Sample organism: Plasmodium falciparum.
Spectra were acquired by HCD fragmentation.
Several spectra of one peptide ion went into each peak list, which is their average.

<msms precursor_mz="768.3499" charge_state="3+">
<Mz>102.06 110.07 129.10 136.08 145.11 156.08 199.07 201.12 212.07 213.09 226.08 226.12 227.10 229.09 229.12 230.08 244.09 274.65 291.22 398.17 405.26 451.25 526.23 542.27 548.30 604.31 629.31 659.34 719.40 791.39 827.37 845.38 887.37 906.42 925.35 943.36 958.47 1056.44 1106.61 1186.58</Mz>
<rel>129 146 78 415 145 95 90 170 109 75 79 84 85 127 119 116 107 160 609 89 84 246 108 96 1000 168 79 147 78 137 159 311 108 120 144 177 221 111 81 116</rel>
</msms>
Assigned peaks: 291.22: y1, 451.25: y2, 548.30: y3, 274.65: y3^2+, 791.39: y5, 906.42: y6, 943.36: b7, 1056.44: b8, 659.34: y4-H2O, 542.27: b4-H3PO4, 629.31: b5-H3PO4, 845.38: b7-H3PO4, 925.35: b7-H2O, 958.47: b8-H3PO4, 1186.58: b10-H3PO4, 201.12: int. LD-CO, 226.08: int. NE-H2O, 227.10: int. EP, 229.12: int. LD, 230.08: int. DN, 244.09: int. NE, 102.06: imm E, 145.11: cleaved tag
Suggested sequence: (+144.10)-DVS(+79.97)NSSELLDLDNEPC(+57.02)K(+144.10)
Posterior probability: 55%
Alternatives: (+144.10)-DVSNS(+79.97)SELLDLDNEPC(+57.02)K(+144.10) - 40%